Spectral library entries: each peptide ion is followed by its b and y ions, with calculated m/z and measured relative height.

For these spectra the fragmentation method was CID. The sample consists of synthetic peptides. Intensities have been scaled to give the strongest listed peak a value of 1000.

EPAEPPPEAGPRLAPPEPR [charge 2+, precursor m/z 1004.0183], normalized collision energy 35
{298.140, 4} "b3"
{401.214, 2} "y3"
{498.267, 7} "y4"
{524.235, 5} "b5"
{545.312, 16} "y10^2+"
{580.830, 47} "y11^2+"
{595.320, 90} "y5"
{621.288, 7} "b6"
{645.352, 4} "y12^2+"
{666.357, 25} "y6"
{693.878, 7} "y13^2+"
{718.341, 14} "b7"
{742.404, 24} "y14^2+"
{779.441, 13} "y7"
{790.931, 1000} "y15^2+"
{803.915, 14} "b16^2+"
{847.383, 41} "b8"
{855.452, 55} "y16^2+"
{890.971, 230} "y17^2+"
{916.963, 9} "b18^2+"
{918.420, 16} "b9"
{935.542, 2} "y8"
{939.497, 865} "y18^2+"
{975.442, 17} "b10"
{1032.595, 10} "y9"
{1072.495, 15} "b11"
{1089.616, 14} "y10"
{1160.653, 90} "y11"
{1228.596, 4} "b12"
{1289.696, 4} "y12"
{1341.680, 13} "b13"
{1386.749, 5} "y13"
{1412.717, 31} "b14"
{1483.802, 3} "y14"
{1509.770, 10} "b15"
{1580.854, 7} "y15"
{1606.822, 35} "b16"
{1735.865, 131} "b17"
{1832.918, 7} "b18"

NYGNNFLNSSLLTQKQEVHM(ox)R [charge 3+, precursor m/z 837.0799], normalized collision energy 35
{278.114, 32} "b2"
{322.154, 4} "y2"
{335.135, 15} "b3"
{344.166, 7} "y5^2+"
{408.195, 7} "y6^2+"
{449.178, 17} "b4"
{459.213, 19} "y3"
{472.243, 15} "y7^2+"
{536.272, 18} "y8^2+"
{558.282, 14} "y4"
{563.221, 30} "b5"
{586.796, 35} "y9^2+"
{643.338, 29} "y10^2+"
{687.324, 24} "y5"
{710.289, 29} "b6"
{786.912, 64} "y13^2+"
{843.933, 59} "y14^2+"
{911.958, 5} "b16^2+"
{943.478, 30} "y7"
{974.009, 231} "y16^2+"
{976.479, 7} "b17^2+"
{1024.448, 9} "b9"
{1031.031, 184} "y17^2+"
{1071.536, 25} "y8"
{1088.052, 186} "y18^2+"
{1094.543, 11} "b19^2+"
{1116.563, 1000} "y19^2+"
{1168.060, 13} "b20^2+"
{1172.584, 27} "y9"
{1224.564, 6} "b11"
{1285.668, 8} "y10"
{1337.648, 7} "b12"
{1398.752, 6} "y11"
{1438.696, 2} "b13"
{1485.784, 1} "y12"
{1694.850, 1} "b15"

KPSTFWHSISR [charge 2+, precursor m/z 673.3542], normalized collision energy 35
{226.155, 90} "b2"
{262.151, 25} "y2"
{281.155, 1} "b5^2+"
{300.167, 8} "y5^2+"
{313.187, 8} "b3"
{374.195, 3} "b6^2+"
{375.235, 30} "y3"
{393.206, 19} "y6^2+"
{414.235, 12} "b4"
{442.724, 3} "b7^2+"
{462.267, 188} "y4"
{466.741, 28} "y7^2+"
{486.240, 7} "b8^2+"
{517.264, 68} "y8^2+"
{542.782, 21} "b9^2+"
{561.303, 221} "b5"
{586.298, 11} "b10^2+"
{599.326, 298} "y5"
{609.307, 1000} "y10^2+"
{747.382, 71} "b6"
{785.405, 371} "y6"
{884.441, 63} "b7"
{932.474, 181} "y7"
{971.473, 14} "b8"
{1033.521, 238} "y8"
{1084.557, 52} "b9"
{1120.553, 320} "y9"
{1171.589, 23} "b10"
{1217.606, 279} "y10"

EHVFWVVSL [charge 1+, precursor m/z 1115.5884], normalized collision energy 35
{318.202, 4} "y3"
{366.177, 50} "b3"
{417.271, 2} "y4"
{513.246, 48} "b4"
{603.350, 26} "y5"
{699.325, 248} "b5"
{750.419, 24} "y6"
{798.393, 900} "b6"
{849.487, 11} "y7"
{897.462, 1000} "b7"
{984.494, 477} "b8"
{986.546, 19} "y8"